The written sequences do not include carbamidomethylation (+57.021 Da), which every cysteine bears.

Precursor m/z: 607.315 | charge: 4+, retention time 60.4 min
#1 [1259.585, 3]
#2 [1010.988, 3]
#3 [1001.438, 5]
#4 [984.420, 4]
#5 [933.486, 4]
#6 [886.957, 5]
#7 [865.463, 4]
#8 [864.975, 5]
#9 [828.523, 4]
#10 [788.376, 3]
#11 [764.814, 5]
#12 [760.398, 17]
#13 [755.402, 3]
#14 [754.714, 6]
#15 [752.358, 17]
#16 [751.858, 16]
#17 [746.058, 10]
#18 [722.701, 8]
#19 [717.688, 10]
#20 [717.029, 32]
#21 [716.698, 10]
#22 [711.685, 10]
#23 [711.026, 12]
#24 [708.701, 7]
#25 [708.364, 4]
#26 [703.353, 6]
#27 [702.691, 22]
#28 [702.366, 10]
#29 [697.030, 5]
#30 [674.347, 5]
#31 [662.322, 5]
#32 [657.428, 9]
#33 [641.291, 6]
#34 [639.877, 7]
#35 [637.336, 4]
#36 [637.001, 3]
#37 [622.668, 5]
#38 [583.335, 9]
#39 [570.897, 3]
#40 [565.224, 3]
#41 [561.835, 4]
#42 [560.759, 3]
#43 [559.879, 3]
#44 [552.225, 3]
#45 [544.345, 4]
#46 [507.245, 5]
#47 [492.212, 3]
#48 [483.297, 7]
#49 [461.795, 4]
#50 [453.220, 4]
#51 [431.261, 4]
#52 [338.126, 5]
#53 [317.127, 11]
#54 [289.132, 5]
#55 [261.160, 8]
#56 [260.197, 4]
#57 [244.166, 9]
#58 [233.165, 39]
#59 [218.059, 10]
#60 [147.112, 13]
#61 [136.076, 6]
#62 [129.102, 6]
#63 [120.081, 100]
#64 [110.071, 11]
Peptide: FLQEHGSDSFLAEHK[Carbamyl]LLGNIK (prob. 0.90)
Mods: carbamylation on K15
Monoisotopic mass: 2425.2390 Da
Bond coverage: 13 of 20
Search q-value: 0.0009
Taxon: Homo sapiens
Residues the ladder does not order: Q3-E4, H5-S9, A12-E13, G18-N19
Peak annotations: 110.071 (immonium H), 120.081 (immonium F), 129.102 (y(1)-H2O), 147.112 (y(1)), 233.165 (a(2)), 260.197 (y(2)), 261.160 (b(2)), 431.261 (y(4)), 483.297 (y(8)^2), 492.212 (b(9)-H2O^2), 544.345 (y(5)), 583.335 (y(10)^2), 637.001 (y(17)^3), 637.336 (y(17)^3+i), 639.877 (y(11)^2), 657.428 (y(6)), 722.701 (y(19)^3), 760.398 (y(20)^3), 828.523 (y(7)), 1001.438 (b(9))

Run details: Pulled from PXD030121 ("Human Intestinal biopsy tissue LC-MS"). The sample comes from Homo sapiens. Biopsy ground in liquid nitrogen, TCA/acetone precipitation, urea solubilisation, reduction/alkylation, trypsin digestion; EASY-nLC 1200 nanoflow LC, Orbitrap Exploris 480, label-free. Recorded for this sample: material: colon biopsy tissue; clinical group: severe ulcerative colitis; treatment: none (no infliximab history). Protease used: trypsin. The instrument was Orbitrap Exploris 480, and the fragmentation method was HCD.